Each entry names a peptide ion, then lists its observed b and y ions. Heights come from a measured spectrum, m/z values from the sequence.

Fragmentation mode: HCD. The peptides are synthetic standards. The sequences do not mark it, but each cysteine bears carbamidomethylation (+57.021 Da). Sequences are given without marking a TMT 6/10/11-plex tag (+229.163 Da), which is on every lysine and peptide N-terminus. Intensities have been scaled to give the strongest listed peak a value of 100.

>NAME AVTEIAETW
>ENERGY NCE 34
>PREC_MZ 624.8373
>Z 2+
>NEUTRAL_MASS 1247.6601
质荷比	相对强度	归属
205.097	50	y1
301.207	8	b1
306.145	59	y2
400.276	13	b2
501.323	9	b3
630.366	100	b4
743.450	79	b5
814.487	68	b6
943.530	53	b7
1044.578	11	b8
//

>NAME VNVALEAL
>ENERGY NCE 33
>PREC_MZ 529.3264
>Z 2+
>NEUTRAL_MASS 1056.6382
质荷比	相对强度	归属
132.102	25	y1
203.139	27	y2
329.239	4	b1
332.182	3	y3
443.282	11	b2
542.350	42	b3
613.387	100	b4
726.471	61	b5
855.514	50	b6
926.551	9	b7
//

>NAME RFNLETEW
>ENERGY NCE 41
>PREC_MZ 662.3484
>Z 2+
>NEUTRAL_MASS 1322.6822
质荷比	相对强度	归属
205.097	43	y1
380.737	16	b4 2+
386.271	20	b1
445.258	100	b5 2+
495.782	20	b6 2+
533.340	9	b2
560.303	17	b7 2+
647.383	32	b3
760.467	17	b4
889.509	54	b5
990.557	7	b6
1119.600	7	b7
//

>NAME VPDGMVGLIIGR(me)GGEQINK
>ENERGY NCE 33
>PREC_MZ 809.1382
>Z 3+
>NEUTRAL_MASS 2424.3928
质荷比	相对强度	归属
329.239	74	b1
376.276	4	y1
490.319	5	y2
541.318	19	b3
601.346	1	y9 2+
603.403	2	y3
657.888	1	y10 2+
714.430	2	y11 2+
726.434	3	b12 2+
729.380	2	b5
731.461	5	y4
799.483	7	y13 2+
828.449	2	b6
847.977	5	b15 2+
849.017	4	y14 2+
885.470	3	b7
914.537	1	y15 2+
917.525	1	y6
943.048	34	y16 2+
974.547	6	y7
998.554	3	b8
1000.562	2	y17 2+
1025.569	2	b18 2+
1049.088	100	y18 2+
1111.638	3	b9
//

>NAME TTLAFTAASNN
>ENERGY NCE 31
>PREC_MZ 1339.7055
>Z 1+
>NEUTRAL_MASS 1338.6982
质荷比	相对强度	归属
247.104	2	y2
331.218	15	b1
334.136	1	y3
432.266	31	b2
476.210	1	y5
545.350	59	b3
616.387	100	b4
763.455	79	b5
864.503	64	b6
935.540	51	b7
1006.577	47	b8
1093.609	15	b9
1207.652	5	b10
//